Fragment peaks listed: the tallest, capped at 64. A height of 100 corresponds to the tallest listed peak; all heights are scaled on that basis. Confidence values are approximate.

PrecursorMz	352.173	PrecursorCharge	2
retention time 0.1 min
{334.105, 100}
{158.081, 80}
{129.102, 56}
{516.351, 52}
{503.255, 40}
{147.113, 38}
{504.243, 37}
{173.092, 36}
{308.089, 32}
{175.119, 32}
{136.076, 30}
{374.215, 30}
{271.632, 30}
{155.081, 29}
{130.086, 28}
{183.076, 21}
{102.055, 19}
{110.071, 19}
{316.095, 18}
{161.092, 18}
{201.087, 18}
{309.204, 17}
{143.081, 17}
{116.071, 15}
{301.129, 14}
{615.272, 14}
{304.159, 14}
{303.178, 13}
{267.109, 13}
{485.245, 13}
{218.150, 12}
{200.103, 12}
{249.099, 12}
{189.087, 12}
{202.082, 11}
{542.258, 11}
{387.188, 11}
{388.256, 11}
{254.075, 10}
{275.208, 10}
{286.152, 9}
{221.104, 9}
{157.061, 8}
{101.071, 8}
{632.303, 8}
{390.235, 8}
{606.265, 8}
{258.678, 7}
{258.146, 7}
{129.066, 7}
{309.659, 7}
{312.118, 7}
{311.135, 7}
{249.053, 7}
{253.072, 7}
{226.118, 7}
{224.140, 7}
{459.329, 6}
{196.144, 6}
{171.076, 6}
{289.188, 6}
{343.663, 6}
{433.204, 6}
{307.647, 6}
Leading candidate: AEEAGAR
Conf.: probable
Close rivals: none
Calculated monoisotopic mass: 702.3297 Da; Matched intensity: 24%; Precursor neutral mass: 702.331 Da; Stretches of unproven order: G5-A6
Ions assigned:
mz,ion
503.255,y5
173.092,a2
175.119,y1
374.215,y4
183.076,b2-H2O
102.055,immonium E
201.087,b2
615.272,y6-NH3
303.178,y3
485.245,y5-H2O
200.103,int AGA
286.152,y3-NH3
632.303,y6
312.118,b3-H2O
343.663,precursor-NH3(2+)
307.647,y6-H2O(2+)

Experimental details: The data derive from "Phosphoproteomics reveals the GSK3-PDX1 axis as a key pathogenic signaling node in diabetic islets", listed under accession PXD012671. Organisms in this study: Homo sapiens and Mus musculus. Sample conditions: material: pancreatic islets. The protease here was trypsin. MS2 spectra: HCD, acquired on Q Exactive.